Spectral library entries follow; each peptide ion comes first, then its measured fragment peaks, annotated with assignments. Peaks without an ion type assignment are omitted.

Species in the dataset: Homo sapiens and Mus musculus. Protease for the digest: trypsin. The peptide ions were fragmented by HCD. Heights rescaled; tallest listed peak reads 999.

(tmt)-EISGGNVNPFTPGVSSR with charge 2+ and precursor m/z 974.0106
155.081	61	int PG
158.092	45	y1-NH3
175.118	187	y1
230.170	689	cleaved tag
245.127	95	y2-NH3
254.149	103	int PGV
262.151	68	y2
328.164	52	int NVN
331.217	438	a1
332.156	56	y3-NH3
341.182	55	int PGVS
346.176	72	int PFT
349.183	98	y3
359.212	999	b1
444.301	182	a2
472.296	358	b2
531.333	48	a3
559.328	231	b3
585.299	233	y6-NH3
602.325	605	y6
616.350	115	b4
673.368	168	b5
686.347	61	y7-NH3
703.372	133	y7
759.418	147	a6
787.412	600	b6
850.439	50	y8
858.486	141	a7
886.478	265	b7
947.493	457	y9
965.003	90	parent-H2O(2+)
965.497	172	parent-NH3(2+)
983.499	67	b8-NH3
1000.523	607	b8
1044.509	84	y10-NH3
1061.534	181	y10
1160.604	71	y11
1216.651	71	a10
1244.643	89	b10
1331.669	62	y13
1345.689	62	b11
1388.691	155	y14
1475.719	270	y15
1588.802	220	y16
Probability correct: 0.99

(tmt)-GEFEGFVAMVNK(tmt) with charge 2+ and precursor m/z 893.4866
120.080	41	imm. F
230.170	999	cleaved tag
259.196	49	a1
277.118	26	int EF
287.191	133	b1
304.165	28	int GFV
334.140	40	int FEG
375.199	29	int GFVA
376.275	289	y1
388.239	199	a2
416.234	377	b2
473.292	55	y2-NH3
490.318	321	y2
535.307	129	a3
563.302	167	b3
589.387	163	y3
664.350	132	a4
692.344	251	b4
720.426	143	y4
749.365	270	b5
791.463	199	y5
868.438	265	a6
884.478	28	parent-H2O(2+)
890.529	78	y6
896.432	424	b6
967.506	77	a7
995.501	269	b7
1037.597	25	y7
1066.538	314	b8
1094.619	74	y8
1197.577	149	b9
1223.659	33	y9
1296.648	53	b10
1410.688	28	b11
Probability correct: 0.99

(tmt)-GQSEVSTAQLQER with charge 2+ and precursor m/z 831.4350
175.117	335	y1
230.168	999	cleaved tag
259.196	105	a1
287.190	163	b1
387.254	128	a2
415.246	138	b2
502.278	100	b3
631.319	357	b4
702.397	95	a5
730.386	223	b5
817.420	148	b6
822.916	139	parent-NH3(2+)
918.463	140	b7
932.466	206	y8
989.498	155	b8
1031.542	271	y9
1117.550	203	b9
1247.616	119	y11
Probability correct: 0.99

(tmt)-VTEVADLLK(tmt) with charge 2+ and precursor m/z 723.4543
230.170	999	cleaved tag
231.096	29	int TE
301.243	414	a1
329.238	593	b1
330.166	22	int TEV
376.275	686	y1
402.291	31	a2
430.286	187	b2
489.359	284	y2
531.333	104	a3
541.316	46	b3-H2O
559.328	573	b3
602.443	750	y3
630.400	84	a4
658.396	344	b4
700.444	25	y4-NH3
701.439	126	a5
714.447	252	parent-H2O(2+)
717.469	246	y4
729.432	203	b5
788.506	339	y5
844.459	861	b6
887.574	230	y6
929.549	26	a7
957.542	313	b7
998.610	37	y7-H2O
1016.614	136	y7
1070.625	219	b8
1099.650	25	y8-H2O
1117.663	504	y8
Probability correct: 0.99

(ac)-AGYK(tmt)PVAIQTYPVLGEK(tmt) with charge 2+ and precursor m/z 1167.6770
136.075	60	imm. Y
169.133	63	int PV-CO
197.127	61	int PV
230.169	999	cleaved tag
268.165	70	int PVA
376.274	301	y1
505.319	63	y2
562.336	271	y3
578.344	58	int GYK(tmt)
663.401	314	a4
675.419	241	y4
691.395	658	b4
788.446	51	b5
859.518	123	a6
871.539	464	y6
887.511	154	b6
958.551	234	b7
1034.601	84	y7
1071.629	145	b8
1135.656	91	y8
1199.709	44	b9
1246.680	48	y9-NH3
1263.709	60	y9
1283.719	52	b10-NH3
1300.722	58	b10
1376.798	41	y10
1447.815	47	y11
1463.811	48	b11
Probability correct: 0.99